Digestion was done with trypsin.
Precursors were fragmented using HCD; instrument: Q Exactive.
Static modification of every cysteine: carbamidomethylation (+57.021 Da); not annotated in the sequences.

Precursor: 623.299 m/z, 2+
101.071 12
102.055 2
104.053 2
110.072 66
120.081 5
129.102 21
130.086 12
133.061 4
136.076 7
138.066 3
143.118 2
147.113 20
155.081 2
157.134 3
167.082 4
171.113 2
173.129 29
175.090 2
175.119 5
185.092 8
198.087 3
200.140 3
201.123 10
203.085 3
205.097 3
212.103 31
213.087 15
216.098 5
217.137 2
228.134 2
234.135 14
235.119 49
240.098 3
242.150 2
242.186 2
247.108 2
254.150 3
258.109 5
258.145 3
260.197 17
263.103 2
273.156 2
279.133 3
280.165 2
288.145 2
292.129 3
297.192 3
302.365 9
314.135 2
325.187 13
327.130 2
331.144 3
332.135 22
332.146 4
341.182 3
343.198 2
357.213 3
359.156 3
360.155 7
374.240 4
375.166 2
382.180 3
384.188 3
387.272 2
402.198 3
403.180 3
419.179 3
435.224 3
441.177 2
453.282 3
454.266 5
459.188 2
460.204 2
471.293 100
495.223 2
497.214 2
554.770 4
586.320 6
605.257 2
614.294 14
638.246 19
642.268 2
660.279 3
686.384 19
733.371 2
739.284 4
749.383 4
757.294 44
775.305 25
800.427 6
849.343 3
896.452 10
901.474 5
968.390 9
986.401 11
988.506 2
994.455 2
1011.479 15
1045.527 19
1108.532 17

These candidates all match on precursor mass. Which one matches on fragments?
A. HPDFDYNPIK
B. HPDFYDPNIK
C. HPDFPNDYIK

Candidate B: HPDFYDPNIK.

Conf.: 99%
Peaks accounted for:
ion	m/z
y1	147.113
y2	260.197
y3	374.240
y4	471.293
y5	586.320
y6	749.383
y7	896.452
y8	1011.479
y9	1108.532
y9++	554.770
b2	235.119
b4	497.214
b5	660.279
b6	775.305
b8	986.401
y1-H2O	129.102
y1-NH3	130.086
y2-H2O	242.186
y3-NH3	357.213
y4-H2O	453.282
y4-NH3	454.266
y8-NH3	994.455
b3-H2O	332.135
b5-H2O	642.268
b6-H2O	757.294
b8-H2O	968.390
prec-H2O++	614.294
int PD-CO	185.092
int NI-CO	200.140
int PN	212.103
int PD	213.087
int NI	228.134
int DF	263.103
int PNI	325.187
int DPN	327.130
int PDF	360.155
int PDFYD	638.246
imm. H	110.072
imm. F	120.081
imm. Y	136.076